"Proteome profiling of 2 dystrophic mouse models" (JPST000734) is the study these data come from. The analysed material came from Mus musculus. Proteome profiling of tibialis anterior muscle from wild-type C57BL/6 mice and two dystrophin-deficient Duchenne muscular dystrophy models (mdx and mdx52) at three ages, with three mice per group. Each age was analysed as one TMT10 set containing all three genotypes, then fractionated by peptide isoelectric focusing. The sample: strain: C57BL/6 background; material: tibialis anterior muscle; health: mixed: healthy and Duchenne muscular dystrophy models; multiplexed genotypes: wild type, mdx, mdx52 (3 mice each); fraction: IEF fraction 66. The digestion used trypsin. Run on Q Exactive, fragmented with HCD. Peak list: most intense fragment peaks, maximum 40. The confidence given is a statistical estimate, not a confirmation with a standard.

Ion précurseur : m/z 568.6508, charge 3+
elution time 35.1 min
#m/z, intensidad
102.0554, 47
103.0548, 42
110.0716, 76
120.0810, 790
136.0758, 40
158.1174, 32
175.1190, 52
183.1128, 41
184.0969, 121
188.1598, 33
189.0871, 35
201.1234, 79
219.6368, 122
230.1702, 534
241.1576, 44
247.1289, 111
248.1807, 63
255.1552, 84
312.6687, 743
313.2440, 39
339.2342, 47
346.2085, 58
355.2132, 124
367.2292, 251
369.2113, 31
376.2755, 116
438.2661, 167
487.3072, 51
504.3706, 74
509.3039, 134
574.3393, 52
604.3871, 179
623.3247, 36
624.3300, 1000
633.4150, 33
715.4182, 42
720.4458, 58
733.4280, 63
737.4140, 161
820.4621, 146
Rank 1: [+229.1629]-HAADIFSEK[+100.0160]K[+229.1629] 90%
Modified residues: a TMT 6/10/11-plex tag on the N-terminus, succinylation on K9 and a TMT 6/10/11-plex tag on K10
Monoisotopic mass: 1702.9296 Da
Precursor mass error: +0.6 ppm
Intensity explained: 80%
Measured neutral mass: 1702.931 Da
What each peak is: 102.0554 (imm(E)); 110.0716 (imm(H)); 120.0810 (imm(F)); 219.6368 (b2++); 230.1702 (cleaved tag); 255.1552 (b3++); 312.6687 (b4++); 339.2342 (a1); 367.2292 (b1); 369.2113 (b5++); 376.2755 (y1); 438.2661 (b2); 509.3039 (b3); 604.3871 (y2); 624.3300 (b4); 715.4182 (y3-H2O); 733.4280 (y3); 737.4140 (b5); 820.4621 (y4)